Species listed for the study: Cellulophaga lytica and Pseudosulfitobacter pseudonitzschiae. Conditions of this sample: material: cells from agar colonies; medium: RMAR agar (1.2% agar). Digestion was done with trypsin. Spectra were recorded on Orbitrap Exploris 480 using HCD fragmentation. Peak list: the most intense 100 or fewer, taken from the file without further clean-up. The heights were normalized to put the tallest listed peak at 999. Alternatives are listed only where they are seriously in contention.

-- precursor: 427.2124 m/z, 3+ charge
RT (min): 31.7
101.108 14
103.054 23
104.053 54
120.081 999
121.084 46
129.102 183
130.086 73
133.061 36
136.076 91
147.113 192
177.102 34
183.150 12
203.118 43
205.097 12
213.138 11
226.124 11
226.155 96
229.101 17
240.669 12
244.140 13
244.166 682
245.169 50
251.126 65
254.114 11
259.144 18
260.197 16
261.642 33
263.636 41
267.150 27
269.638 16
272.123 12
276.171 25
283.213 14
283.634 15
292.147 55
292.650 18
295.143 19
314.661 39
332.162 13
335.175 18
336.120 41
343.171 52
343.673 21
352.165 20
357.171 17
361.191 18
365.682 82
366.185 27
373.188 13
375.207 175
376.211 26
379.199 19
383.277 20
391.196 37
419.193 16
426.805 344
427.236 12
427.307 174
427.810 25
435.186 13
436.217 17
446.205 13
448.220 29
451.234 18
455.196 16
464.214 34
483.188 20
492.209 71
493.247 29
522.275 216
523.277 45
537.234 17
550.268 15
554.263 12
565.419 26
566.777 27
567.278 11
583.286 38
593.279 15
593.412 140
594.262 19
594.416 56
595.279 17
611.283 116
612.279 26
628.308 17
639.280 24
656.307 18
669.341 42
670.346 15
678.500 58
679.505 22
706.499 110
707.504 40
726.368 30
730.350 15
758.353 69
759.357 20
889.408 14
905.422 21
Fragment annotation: 147.113 -> y1, 244.166 -> y2, 375.207 -> y3, 522.275 -> y4, 261.642 -> y4²⁺, 669.341 -> y5, 335.175 -> y5²⁺, 726.368 -> y6, 566.777 -> y9²⁺, 276.171 -> b2, 391.196 -> b3, 554.263 -> b4, 611.283 -> b5, 758.353 -> b6, 905.422 -> b7, 129.102 -> y1-H2O, 130.086 -> y1-NH3, 226.155 -> y2-H2O, 259.144 -> b2-NH3, 373.188 -> b3-H2O, 537.234 -> b4-NH3, 593.279 -> b5-H2O, 594.262 -> b5-NH3, 583.286 -> a5, 177.102 -> int GF-CO, 205.097 -> int GF, 229.101 -> int MP, 267.150 -> int FF-CO, 295.143 -> int FF, 336.120 -> int DYG, 352.165 -> int GFF, 464.214 -> int KDYG, 483.188 -> int DYGF, 101.108 -> immonium K, 104.053 -> immonium M, 120.081 -> immonium F, 136.076 -> immonium Y, 121.084 -> immonium F iso1, 245.169 -> y2 iso1, 376.211 -> y3 iso1, 523.277 -> y4 iso1, 567.278 -> y9²⁺ iso1, 670.346 -> y5 iso1, 759.357 -> b6 iso1
Sequence: FKDYGFFMPK
Probability correct: 99%
Formula: C64H86N12O14S
Intensity explained: 64%
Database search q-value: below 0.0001
Source protein: Branched-chain amino acid aminotransferase (Celly_0336, F0RHR2)
Protein's organism: Cellulophaga lytica
Order not fixed by the main ion series: none